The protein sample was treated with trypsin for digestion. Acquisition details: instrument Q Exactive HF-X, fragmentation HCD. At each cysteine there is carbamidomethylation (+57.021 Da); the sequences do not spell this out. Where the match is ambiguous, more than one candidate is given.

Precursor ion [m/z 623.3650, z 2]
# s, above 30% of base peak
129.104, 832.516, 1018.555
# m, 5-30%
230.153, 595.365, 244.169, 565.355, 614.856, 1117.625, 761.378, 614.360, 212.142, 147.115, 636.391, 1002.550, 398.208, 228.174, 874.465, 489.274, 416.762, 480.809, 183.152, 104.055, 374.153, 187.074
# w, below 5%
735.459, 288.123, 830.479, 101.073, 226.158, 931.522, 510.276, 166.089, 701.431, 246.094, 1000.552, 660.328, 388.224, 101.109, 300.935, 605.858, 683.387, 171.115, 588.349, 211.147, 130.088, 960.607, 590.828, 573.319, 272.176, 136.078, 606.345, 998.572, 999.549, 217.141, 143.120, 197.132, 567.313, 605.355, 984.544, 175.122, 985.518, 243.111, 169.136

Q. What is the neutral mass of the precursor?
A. Applying (m/z − 1.00728) × 2 yields 1244.715 Da.

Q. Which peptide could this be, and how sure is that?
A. KVSTELVTGSPK
Conf.: near certain, 99%

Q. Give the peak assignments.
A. 129.104 y1-H2O+ | 1018.555 y10+ | 244.169 y2+ | 614.856 precursor-NH3++ | 1117.625 y11+ | 614.360 precursor-H2O++ | 147.115 y1+ | 228.174 b2+ | 489.274 y5+ | 830.479 y8+ | 226.158 y2-H2O+ | 931.522 y9+ | 701.431 y7+ | 1000.552 y10-H2O+ | 388.224 y4+ | 101.109 a1+ | 588.349 y6+ | 211.147 b2-NH3+ | 130.088 y1-NH3+ | 984.544 b10-H2O+
Probable second peptide in the scan: MNQITTDAEPK (2+), giving 246.094 b2+ | 374.153 b3+ | 660.328 y6+ | 761.378 y7+ | 874.465 y8+